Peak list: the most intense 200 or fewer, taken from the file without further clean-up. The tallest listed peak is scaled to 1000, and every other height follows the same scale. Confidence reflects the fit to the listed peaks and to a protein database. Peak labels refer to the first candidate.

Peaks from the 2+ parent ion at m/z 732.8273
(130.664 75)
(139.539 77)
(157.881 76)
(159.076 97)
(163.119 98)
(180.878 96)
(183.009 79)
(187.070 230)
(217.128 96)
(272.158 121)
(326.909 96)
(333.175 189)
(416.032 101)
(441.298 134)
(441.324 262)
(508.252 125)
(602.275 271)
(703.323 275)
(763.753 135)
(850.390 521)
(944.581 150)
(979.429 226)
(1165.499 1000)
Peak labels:
m/z 333.175: y3+ +GEK
m/z 602.275: y6+ +GPD
m/z 703.323: y7+ +T
m/z 850.390: y8+ +F
m/z 979.429: y9+ +E
m/z 1165.499: y11+ +DA
m/z 187.070: b2+ +DA
m/z 159.076: a2+
m/z 272.158: a3+
Suggested sequence: DAIDAEFTGPDGEK
Confidence in the match: almost certain, 99%
Mods: none
Chemical formula: C62H93N15O26
Theoretical neutral mass: 1463.6416 Da
Bonds covered: 7 of 13
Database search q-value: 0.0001
Neutral mass: 1463.640 Da
Stretches of unproven order: D1-A2, D4-A5, G9-D11, G12-K14

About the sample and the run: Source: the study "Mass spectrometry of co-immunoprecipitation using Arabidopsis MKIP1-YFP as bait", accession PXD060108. Organism(s): Arabidopsis thaliana. The digesting enzyme was trypsin. Analysis was carried out on Q Exactive. These are deconvoluted peaks, so an ion of higher charge, the precursor included, can appear at its 1+ m/z.